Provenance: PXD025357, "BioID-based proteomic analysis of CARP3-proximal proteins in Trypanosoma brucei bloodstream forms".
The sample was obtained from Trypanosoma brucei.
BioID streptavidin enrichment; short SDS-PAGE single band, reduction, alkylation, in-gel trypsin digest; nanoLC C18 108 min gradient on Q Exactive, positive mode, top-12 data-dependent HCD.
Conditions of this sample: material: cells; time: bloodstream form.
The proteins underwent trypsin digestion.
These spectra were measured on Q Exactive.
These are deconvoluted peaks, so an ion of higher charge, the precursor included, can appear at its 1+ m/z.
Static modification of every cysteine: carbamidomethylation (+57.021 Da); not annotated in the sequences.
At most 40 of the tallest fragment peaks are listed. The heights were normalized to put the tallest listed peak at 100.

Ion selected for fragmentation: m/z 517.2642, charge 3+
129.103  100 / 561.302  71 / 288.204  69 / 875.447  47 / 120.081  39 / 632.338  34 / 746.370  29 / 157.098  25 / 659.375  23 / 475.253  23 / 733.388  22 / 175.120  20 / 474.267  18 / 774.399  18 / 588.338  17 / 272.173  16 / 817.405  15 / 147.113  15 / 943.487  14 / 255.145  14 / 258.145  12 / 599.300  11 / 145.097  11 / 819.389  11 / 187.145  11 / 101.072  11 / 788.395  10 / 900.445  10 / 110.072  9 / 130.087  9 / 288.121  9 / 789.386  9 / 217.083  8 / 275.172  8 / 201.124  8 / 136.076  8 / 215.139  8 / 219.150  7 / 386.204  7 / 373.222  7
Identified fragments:
- immonium F, 120.08
- y1, 175.12
- y2-NH3, 255.15
- y2, 272.17
- y3, 373.22
- y4, 474.27
- y5, 561.30
- b7, 599.30
- y6, 632.34
- y7, 733.39
- b8, 746.37
- b9, 817.41
- b10-H2O, 900.45
Proposed peptides:
  KPGAMGGFATASTTPR 0.99
Chemical formula: C66H108N20O21S; Calculated mass: 1548.7719 Da; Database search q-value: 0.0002; Protein's organism: Trypanosoma brucei; Neutral mass: 1548.771 Da; Residues whose order the peaks leave open: K1-G7